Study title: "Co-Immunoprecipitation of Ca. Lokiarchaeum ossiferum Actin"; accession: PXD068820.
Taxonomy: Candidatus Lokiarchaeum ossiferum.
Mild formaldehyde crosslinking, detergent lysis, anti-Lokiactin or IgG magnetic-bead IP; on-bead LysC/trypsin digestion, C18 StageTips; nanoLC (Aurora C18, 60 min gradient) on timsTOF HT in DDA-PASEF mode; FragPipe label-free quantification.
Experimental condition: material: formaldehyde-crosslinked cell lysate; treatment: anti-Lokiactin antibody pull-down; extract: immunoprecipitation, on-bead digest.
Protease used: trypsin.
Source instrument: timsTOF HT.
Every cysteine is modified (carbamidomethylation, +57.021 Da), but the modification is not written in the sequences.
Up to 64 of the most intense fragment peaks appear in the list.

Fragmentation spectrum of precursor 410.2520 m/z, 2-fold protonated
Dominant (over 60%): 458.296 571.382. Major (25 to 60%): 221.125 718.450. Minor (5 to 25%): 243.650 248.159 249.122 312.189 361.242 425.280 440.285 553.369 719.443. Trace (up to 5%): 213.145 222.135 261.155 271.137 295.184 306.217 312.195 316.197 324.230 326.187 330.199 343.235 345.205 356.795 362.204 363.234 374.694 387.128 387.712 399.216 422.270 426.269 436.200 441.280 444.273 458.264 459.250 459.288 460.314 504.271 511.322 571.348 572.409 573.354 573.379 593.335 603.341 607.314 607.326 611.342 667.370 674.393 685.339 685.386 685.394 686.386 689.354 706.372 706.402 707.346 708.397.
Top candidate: TFLPLTK, 0.99
Mods: none
Elemental formula: C40H66N8O10
Monoisotopic mass: 818.4902 Da
Mass error: -0.9 ppm
Protein match: L-lysine 2,3-aminomutase (NEF87_002590, A0ABY6HS13)
Residues the ladder does not order: T6-K7
Fragment ions:
a2+ 221.125
y2+ 248.159
b2+ 249.122
int(PLT) 312.189
y3-H2O+ 343.235
y3+ 361.242
b3+ 362.204
y4-H2O+ 440.285
y4+ 458.296
b4+ 459.250
y5-H2O+ 553.369
y5+ 571.382
y6+ 718.450